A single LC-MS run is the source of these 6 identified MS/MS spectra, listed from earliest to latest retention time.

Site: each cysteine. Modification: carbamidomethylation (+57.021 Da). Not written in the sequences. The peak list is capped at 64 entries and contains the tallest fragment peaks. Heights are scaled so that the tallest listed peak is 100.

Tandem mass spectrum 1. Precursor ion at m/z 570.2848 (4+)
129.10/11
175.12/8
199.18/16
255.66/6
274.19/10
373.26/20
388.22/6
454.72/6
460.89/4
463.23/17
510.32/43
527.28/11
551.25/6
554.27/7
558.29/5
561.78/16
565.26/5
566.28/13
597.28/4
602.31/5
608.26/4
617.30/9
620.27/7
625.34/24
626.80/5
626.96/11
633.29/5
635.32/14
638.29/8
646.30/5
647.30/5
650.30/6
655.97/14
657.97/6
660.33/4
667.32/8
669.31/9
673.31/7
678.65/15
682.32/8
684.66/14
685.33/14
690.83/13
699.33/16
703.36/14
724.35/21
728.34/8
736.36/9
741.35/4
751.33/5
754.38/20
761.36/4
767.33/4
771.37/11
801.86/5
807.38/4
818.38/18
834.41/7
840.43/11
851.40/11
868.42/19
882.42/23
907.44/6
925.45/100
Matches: {"IISSIESKEESKGNEDHVVR + a sodium ion in place of a proton (+21.982 Da) (site open)": 0.90}
Annotated peaks: 175.12 = y_1; 274.19 = y_2; 373.26 = y_3; 510.32 = y_4; 255.66 = y_4 2+; 625.34 = y_5; 754.38 = y_6; 868.42 = y_7; 925.45 = y_8; 463.23 = y_8 2+; 527.28 = y_9 2+; 635.32 = y_11 2+; 818.38 = y_14 2+; 684.66 = y_18 3+; 736.36 = y_6-H2O; 851.40 = y_7-NH3; 907.44 = y_8-H2O; 454.72 = y_8-NH3 2+; 561.78 = y_10-H2O 2+; 626.80 = y_11-NH3 2+; 199.18 = a_2

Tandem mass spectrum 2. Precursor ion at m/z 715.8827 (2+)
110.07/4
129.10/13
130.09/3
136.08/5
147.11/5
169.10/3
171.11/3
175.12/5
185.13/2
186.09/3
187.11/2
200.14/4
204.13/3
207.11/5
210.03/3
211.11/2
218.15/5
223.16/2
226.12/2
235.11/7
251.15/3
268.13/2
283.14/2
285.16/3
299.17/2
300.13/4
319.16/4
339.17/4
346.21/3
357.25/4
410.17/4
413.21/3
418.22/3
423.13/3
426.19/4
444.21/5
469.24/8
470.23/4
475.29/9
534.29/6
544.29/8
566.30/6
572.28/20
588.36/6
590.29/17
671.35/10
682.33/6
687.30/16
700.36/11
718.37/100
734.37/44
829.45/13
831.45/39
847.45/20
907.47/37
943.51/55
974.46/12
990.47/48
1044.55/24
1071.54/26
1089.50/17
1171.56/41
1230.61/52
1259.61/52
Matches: {"AKGETPEEISGLAK as its M+1 isotope": 0.99}
Modified residues: none
Matched intensity: 26%
Annotated peaks: 147.11 = y_1; 218.15 = y_2; 475.29 = y_5; 588.36 = y_6; 943.51 = y_9; 1044.55 = y_10; 1230.61 = y_12; 200.14 = b_2; 129.10 = y_1-H2O; 130.09 = y_1-NH3; 829.45 = y_8-NH3; 671.35 = y_13-NH3 2+; 469.24 = b_5-H2O; 470.23 = b_5-NH3; 566.30 = b_6-H2O

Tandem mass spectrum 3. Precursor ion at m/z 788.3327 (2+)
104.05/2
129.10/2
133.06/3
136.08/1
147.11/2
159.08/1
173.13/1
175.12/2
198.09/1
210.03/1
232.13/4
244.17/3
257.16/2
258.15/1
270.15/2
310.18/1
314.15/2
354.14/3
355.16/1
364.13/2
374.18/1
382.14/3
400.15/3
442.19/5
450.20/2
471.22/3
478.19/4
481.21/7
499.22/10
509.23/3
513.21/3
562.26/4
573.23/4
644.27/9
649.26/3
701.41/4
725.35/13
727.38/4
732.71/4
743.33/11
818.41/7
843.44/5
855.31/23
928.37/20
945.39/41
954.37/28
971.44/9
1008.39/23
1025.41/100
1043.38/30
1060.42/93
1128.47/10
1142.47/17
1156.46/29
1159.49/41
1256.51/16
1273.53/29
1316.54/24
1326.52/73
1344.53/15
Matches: {"GTGSNVDSDVAMSTVN + a sodium ion in place of a proton (+21.982 Da) (site open)": 0.90}
Annotated peaks: 133.06 = y_1; 232.13 = y_2; 945.39 = y_9; 1060.42 = y_10; 1159.49 = y_11; 1273.53 = y_12; 159.08 = b_2; 855.31 = b_9; 954.37 = b_10; 1025.41 = b_11; 1156.46 = b_12; 1344.53 = b_14; 928.37 = y_9-NH3; 1043.38 = y_10-NH3; 1142.47 = y_11-NH3; 1256.51 = y_12-NH3; 198.09 = b_3-H2O; 400.15 = b_5-NH3; 499.22 = b_6-NH3; 1008.39 = b_11-NH3; 1326.52 = b_14-H2O; 1316.54 = a_14; 104.05 = imm. M

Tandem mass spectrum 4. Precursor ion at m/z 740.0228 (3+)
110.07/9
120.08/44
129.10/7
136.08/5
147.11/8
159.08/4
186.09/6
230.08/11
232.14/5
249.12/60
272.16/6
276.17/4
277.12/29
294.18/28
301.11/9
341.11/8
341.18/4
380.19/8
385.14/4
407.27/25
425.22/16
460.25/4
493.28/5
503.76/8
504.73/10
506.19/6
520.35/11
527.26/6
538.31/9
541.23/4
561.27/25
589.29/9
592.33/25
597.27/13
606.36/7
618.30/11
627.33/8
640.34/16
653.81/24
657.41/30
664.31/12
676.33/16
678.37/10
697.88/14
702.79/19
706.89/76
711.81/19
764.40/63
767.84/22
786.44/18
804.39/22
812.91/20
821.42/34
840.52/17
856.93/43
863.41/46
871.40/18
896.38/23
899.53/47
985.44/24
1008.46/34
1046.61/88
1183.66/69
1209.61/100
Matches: {"FENDANN[Deamidated]GTAHFLEHLLFK": 0.98}
Modified residues: deamidation on N7
Matched intensity: 59%
Annotated peaks: 147.11 = y_1; 294.18 = y_2; 407.27 = y_3; 520.35 = y_4; 657.41 = y_5; 786.44 = y_6; 899.53 = y_7; 1046.61 = y_8; 1183.66 = y_9; 592.33 = y_9 2+; 678.37 = y_11 2+; 706.89 = y_12 2+; 764.40 = y_13 2+; 821.42 = y_14 2+; 856.93 = y_15 2+; 277.12 = b_2; 506.19 = b_4; 129.10 = y_1-H2O; 276.17 = y_2-H2O; 697.88 = y_12-H2O 2+; 812.91 = y_14-NH3 2+; 249.12 = a_2; 159.08 = internal GT; 230.08 = internal ND; 301.11 = internal NDA; 380.19 = internal LEH; 493.28 = internal LEHL; 527.26 = internal HFLE; 110.07 = imm. H; 120.08 = imm. F

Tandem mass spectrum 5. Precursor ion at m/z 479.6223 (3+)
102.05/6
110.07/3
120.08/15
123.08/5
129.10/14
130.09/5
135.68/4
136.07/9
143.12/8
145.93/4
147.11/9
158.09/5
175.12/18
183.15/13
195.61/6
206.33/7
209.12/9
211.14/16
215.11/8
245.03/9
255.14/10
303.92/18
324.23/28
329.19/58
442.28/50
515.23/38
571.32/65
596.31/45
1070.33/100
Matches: {"LPIIVSLEELGPR as its M+1 isotope": 0.99}
Modified residues: none
Matched intensity: 46%
Annotated peaks: 175.12 = y_1; 329.19 = y_3; 442.28 = y_4; 571.32 = y_5; 211.14 = b_2; 324.23 = b_3; 158.09 = y_1-NH3; 255.14 = y_2-NH3; 183.15 = a_2; 102.05 = imm. E

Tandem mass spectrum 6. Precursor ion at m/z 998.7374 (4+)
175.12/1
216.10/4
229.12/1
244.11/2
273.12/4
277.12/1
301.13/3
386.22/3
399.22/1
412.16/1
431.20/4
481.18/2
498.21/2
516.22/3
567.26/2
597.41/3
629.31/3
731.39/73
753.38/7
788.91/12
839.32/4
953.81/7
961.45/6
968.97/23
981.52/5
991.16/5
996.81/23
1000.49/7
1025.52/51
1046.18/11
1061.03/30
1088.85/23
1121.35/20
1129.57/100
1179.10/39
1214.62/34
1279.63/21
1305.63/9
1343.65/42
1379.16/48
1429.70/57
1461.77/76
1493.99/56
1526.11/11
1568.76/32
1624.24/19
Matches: {"SQGWGIVEFETAEEAVHAIQTMN[Deamidated]GQMFMNRPLLVR as its M+1 isotope": 0.90}
Modified residues: deamidation on N23
Matched intensity: 71%
Annotated peaks: 175.12 = y_1; 597.41 = y_5; 1461.77 = y_12; 731.39 = y_12 2+; 788.91 = y_13 2+; 968.97 = y_16 2+; 1025.52 = y_17 2+; 1061.03 = y_18 2+; 1129.57 = y_19 2+; 753.38 = y_19 3+; 1179.10 = y_20 2+; 1214.62 = y_21 2+; 1343.65 = y_23 2+; 1379.16 = y_24 2+; 1429.70 = y_25 2+; 216.10 = b_2; 273.12 = b_3; 516.22 = b_5; 629.31 = b_6; 1305.63 = b_12; 498.21 = b_5-H2O; 229.12 = internal VE; 244.11 = internal GW; 277.12 = internal EF; 301.13 = internal GWG; 399.22 = internal GIVE

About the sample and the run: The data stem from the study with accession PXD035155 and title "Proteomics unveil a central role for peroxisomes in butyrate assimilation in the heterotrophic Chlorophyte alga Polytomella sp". Biological source: Polytomella sp. SAG 198.80. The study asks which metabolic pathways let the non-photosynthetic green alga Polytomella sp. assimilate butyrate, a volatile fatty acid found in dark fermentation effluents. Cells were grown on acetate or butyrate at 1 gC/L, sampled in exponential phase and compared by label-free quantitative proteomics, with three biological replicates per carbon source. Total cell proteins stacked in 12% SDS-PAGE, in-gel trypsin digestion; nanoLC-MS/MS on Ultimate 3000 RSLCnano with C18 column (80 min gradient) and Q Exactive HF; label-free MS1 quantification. Experimental condition: strain: SAG 198.80; material: cells; medium: HBP medium with butyrate (1 gC/L); time: exponential growth phase. The peptides result from digestion with trypsin. Mass spectrometer used: Q Exactive HF.